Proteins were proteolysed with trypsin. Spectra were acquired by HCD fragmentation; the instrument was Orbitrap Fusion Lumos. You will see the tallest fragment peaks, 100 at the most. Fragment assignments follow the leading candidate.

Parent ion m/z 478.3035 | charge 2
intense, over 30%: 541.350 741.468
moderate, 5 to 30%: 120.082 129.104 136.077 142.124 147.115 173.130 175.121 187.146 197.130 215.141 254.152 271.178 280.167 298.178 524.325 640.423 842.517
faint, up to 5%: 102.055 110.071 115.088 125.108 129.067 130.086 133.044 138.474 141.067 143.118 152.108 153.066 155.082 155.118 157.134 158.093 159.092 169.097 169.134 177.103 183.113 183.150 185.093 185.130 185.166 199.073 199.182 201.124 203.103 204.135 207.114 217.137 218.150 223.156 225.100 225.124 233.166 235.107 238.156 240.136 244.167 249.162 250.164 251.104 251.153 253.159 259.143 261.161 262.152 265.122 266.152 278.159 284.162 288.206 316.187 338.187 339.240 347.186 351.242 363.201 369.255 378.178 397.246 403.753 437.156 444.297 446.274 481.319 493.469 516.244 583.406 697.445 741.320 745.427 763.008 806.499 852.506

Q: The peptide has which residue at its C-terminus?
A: It is arginine (R).

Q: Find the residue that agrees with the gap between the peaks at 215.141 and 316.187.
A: It works out to 101.046, which fits threonine (T) (residue mass 101.048).

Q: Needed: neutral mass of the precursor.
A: First m/z − 1.00728, then × 2: 954.592 Da.

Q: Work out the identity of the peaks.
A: {"175.121": "y1+", "288.206": "y2+", "444.297": "y4+", "541.350": "y5+", "271.178": "y5++", "640.423": "y6+", "741.468": "y7+", "842.517": "y8+", "215.141": "b2+", "316.187": "b3+", "158.093": "y1-NH3+", "524.325": "y5-NH3+", "197.130": "b2-H2O+", "298.178": "b3-H2O+", "397.246": "b4-H2O+", "187.146": "a2+", "155.082": "internal-PG", "173.130": "internal-TV-CO", "183.113": "internal-TV-H2O", "185.093": "internal-TT-H2O", "201.124": "internal-TV", "203.103": "internal-TT", "254.152": "internal-VPG"}

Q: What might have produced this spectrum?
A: LTTVPGVIR (confidence 99%)

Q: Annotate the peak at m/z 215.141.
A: Identity of m/z 215.141: b2+ - the first 2 residues (LT), charge 1+.

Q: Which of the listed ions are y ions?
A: y1, y2, y4, y5, y6, y7 and y8.

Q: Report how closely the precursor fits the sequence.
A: The m/z should be 478.3004 in theory, so the error is +6.5 ppm.